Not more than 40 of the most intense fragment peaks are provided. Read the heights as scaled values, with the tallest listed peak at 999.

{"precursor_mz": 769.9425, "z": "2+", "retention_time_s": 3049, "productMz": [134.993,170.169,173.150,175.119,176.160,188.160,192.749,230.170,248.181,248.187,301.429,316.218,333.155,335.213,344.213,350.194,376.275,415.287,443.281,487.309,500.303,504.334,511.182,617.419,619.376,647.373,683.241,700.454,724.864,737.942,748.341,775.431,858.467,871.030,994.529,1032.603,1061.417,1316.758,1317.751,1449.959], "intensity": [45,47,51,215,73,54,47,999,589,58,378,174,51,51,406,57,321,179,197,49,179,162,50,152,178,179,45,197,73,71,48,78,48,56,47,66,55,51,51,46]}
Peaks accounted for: 230.170 is whole tag | 316.218 is a1 | 333.155 is GFQ internal | 344.213 is b1 | 376.275 is y1 | 415.287 is a2 | 443.281 is b2 | 487.309 is y2-NH3 | 500.303 is b3 | 504.334 is y2 | 617.419 is y3 | 619.376 is a4 | 647.373 is b4 | 700.454 is y4-CH4SO | 737.942 is precursor-CH4SO(2+) | 775.431 is b5 | 858.467 is b6-CH4SO | 1032.603 is y7-CH4SO
Ranking:
1. (tmt)-NVGFQM(ox)LQK(tmt), probability 99%
Elemental formula: C63[13C]8H117N15[15N]2O18S | Cleavages seen: 8 of 8 | Protein match: SURP and G-patch domain-containing protein 2 (Sugp2, Q8CH09) | Organism: Mus musculus | Order taken from the database: none

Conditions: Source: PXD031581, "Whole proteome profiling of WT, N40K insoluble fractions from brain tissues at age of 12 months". The origin of the sample is Mus musculus. Conditions of this sample: run type: fraction series; material: hippocampus; time: 12 months of age; extract: RIPA-insoluble fraction (8 M urea, 2% SDS); tmt mix: wild type and N40K transgenic; fraction: 30. The proteins underwent trypsin digestion. Recorded with HCD fragmentation (instrument: Q Exactive HF).